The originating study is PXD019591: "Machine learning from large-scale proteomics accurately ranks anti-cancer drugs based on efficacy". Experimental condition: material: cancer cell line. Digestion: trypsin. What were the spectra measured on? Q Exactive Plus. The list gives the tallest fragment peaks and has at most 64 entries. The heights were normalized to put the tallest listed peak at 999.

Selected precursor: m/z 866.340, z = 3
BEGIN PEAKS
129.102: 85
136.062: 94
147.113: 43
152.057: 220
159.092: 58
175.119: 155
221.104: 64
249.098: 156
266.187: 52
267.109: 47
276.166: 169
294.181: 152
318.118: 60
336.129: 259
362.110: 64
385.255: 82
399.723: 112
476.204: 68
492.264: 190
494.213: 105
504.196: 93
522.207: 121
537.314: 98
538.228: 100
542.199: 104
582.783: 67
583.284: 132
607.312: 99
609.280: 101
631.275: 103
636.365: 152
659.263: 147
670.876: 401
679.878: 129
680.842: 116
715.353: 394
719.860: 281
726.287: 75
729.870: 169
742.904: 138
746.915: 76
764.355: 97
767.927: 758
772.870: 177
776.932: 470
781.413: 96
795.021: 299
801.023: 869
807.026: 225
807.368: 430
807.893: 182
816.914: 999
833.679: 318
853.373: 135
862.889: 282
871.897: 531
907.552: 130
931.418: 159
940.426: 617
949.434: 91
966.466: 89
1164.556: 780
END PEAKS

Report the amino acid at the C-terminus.
It is arginine (R).

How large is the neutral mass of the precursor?
2595.998 Da = 3 × (m/z − 1.00728).

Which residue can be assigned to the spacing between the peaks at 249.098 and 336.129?
For a gap of 87.031, the match is serine (S), with residue mass 87.032.

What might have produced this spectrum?
[Gln->pyro-Glu]-QHSWHES[Phospho]DS[Phospho]FTENAPC[Carbamidomethyl]RPLR, probability 95%

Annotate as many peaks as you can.
immonium W 159.09
y1 175.12
a2 221.10
b2 249.10
b3-H2O 318.12
b3 336.13
y3 385.26
y6²⁺ 399.72
y8²⁺ 492.26
a4 494.21
b4-H2O 504.20
b4 522.21
y10²⁺ 607.31
a5 631.28
b5 659.26
y11²⁺ 680.84
y12-H3PO4²⁺ 715.35
y13-H3PO4²⁺ 772.87
y6-NH3 781.41
parent-H3PO4³⁺ 833.68